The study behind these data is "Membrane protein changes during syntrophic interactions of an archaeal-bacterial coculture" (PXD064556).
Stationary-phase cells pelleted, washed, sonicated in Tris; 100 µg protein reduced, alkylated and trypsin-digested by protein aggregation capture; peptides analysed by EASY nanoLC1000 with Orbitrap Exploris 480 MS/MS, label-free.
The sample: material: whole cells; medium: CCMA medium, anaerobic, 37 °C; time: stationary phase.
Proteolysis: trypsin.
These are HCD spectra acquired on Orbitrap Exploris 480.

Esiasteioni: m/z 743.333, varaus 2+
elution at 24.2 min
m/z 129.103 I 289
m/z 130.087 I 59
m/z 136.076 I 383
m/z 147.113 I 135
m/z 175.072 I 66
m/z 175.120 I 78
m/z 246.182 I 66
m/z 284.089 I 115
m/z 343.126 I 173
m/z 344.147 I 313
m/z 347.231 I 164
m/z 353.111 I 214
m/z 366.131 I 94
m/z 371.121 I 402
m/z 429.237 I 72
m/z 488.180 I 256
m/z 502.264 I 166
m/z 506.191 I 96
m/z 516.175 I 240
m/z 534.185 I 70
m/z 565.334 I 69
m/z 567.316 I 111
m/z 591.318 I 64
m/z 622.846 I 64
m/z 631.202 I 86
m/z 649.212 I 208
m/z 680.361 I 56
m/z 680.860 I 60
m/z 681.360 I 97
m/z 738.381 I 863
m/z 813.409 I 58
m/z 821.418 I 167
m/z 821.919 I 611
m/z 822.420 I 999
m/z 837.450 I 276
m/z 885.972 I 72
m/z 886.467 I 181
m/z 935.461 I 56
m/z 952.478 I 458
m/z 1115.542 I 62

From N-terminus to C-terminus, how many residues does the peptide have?
It contains 14 residues.

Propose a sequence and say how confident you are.
[-17.0265]-QGDSYDVGNGYTVK [high, 99%]

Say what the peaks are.
y(1)-H2O	129.10
y(1)-NH3	130.09
Imm-Y	136.08
y(1)	147.11
y(2)	246.18
b(3)	284.09
a(4)	343.13
y(3)	347.23
b(4)-H2O	353.11
internal DSY	366.13
b(4)	371.12
a(5)	506.19
b(5)-H2O	516.18
b(5)	534.19
y(5)	567.32
b(6)-H2O	631.20
b(6)	649.21
y(6)	681.36
y(7)	738.38
y(8)	837.45
y(9)	952.48
y(10)	1115.54

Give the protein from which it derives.
S-layer protein (slp, Q6M088, Methanococcus maripaludis), residues 283 to 296.